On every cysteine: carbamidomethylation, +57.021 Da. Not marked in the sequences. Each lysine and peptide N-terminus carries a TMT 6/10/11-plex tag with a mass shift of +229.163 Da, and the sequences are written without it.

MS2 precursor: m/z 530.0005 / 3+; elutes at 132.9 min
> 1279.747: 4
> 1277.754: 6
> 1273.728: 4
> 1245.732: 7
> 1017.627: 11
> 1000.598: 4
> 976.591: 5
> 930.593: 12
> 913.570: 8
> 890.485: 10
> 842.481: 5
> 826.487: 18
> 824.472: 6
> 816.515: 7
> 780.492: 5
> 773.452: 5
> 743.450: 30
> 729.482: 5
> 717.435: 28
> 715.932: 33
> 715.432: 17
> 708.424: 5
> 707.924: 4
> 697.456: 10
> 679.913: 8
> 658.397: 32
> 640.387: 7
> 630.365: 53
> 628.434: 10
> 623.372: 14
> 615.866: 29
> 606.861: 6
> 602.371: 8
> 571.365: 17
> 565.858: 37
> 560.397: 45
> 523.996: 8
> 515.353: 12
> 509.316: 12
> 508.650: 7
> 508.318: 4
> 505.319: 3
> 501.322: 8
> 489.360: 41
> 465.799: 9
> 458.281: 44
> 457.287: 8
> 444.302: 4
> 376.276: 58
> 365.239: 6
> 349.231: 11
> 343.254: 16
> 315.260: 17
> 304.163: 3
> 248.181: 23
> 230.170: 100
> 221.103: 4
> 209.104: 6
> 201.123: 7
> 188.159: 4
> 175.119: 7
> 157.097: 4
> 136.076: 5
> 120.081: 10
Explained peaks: 376.28: y1, 930.59: y6, 465.80: y6 2+, 1017.63: y7, 509.32: y7 2+, 565.86: y8 2+, 1245.73: y9, 623.37: y9 2+, 343.25: b1, 458.28: b2, 571.37: b3, 658.40: b4, 842.48: b6, 606.86: b9 2+, 515.35: y2-NH3, 628.43: y3-NH3, 729.48: y4-NH3, 816.52: y5-NH3, 913.57: y6-NH3, 457.29: y6-NH3 2+, 1000.60: y7-NH3, 640.39: b4-H2O, 824.47: b6-H2O, 315.26: a1, 524.00: prec-H2O 3+, 230.17: tag ion
Putative IDs:
1. IDISPSTLRK	0.99
Modifications: only the fixed ones | Precursor error: +2.2 ppm | Explained intensity: 49% | Bond coverage: 6 of 9 | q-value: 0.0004 | Protein: Bcl-2-associated transcription factor 1 (BCLAF1, Q9NYF8) | Measured neutral mass: 1586.980 Da | Stretches of unproven order: P5-S6, T7-R9

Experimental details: The biological source of the sample is Homo sapiens. Digested with trypsin. Data were collected with HCD fragmentation on Q Exactive.